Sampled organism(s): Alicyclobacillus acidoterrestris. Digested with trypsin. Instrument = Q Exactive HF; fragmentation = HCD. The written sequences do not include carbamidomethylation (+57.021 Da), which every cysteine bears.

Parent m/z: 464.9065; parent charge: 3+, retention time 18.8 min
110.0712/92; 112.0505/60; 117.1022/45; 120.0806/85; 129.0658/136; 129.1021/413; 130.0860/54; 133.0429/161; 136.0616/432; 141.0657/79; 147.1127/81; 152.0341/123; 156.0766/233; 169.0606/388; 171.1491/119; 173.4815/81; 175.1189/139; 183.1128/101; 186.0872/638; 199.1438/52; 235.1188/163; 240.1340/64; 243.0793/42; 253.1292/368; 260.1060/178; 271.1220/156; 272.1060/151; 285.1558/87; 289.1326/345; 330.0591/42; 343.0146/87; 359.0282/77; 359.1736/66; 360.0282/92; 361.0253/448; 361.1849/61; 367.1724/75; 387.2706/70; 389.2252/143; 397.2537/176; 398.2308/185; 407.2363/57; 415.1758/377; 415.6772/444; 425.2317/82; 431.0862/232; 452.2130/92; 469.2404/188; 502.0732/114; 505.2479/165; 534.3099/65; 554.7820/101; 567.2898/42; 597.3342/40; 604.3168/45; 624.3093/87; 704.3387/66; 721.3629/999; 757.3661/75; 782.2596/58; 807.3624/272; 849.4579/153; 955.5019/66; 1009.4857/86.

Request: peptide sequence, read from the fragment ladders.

The 3+ precursor at m/z 464.9065 corresponds to a neutral mass of 1391.698 Da.

In the y series, reading runs from the C-terminus and begins at water plus a proton (19.018):
y1 156.0766: +137.0588 = H
y2 253.1292: +97.0526 = P
y3 367.1724: +114.0432 = N
y5 567.2898: +200.1174 = a mass that would fit L/I + S, or T + V
y6 624.3093: +57.0195 = G
y7 721.3629: +97.0536 = P
y8 849.4579: +128.0950 = K
y9 1009.4857: +160.0278 = C(+57.02)
From: last y ion; to: whole peptide (MH+); difference: 383.22 = an unresolved gap

With a proton (1.007) as the starting point, the b ladder from the N-terminus reads:
b2 186.0872: +185.0799 = a mass that would fit A + N, or G + Q
b3 285.1558: +99.0686 = V

Joining the ladders at b 285.1558 and y 1009.4857: 99.07 = V

Together the steps give (185.0799 Da)VVCKPG(200.1174 Da)NPH, with each open stretch written as its mass.

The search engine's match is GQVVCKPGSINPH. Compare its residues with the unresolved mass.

185.0799: GQ, 185.080 by calculation
200.1174: SI, 200.116 by calculation
Its calculated mass is 1391.698 Da, and the precursor gives 1391.698.

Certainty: 99%
Marked peaks: 110.0712 immonium H, 133.0429 immonium C(cam), 156.0766 y(1), 169.0606 b(2)-NH3, 186.0872 b(2), 235.1188 y(2)-H2O, 253.1292 y(2), 285.1558 b(3), 359.1736 VVC internal, 361.1849 y(7)^2, 367.1724 y(3), 425.2317 y(8)^2, 469.2404 PGSIN internal, 505.2479 y(9)^2, 554.7820 y(10)^2, 567.2898 y(5), 604.3168 y(11)^2, 624.3093 y(6), 704.3387 y(7)-NH3, 721.3629 y(7), 849.4579 y(8), 1009.4857 y(9)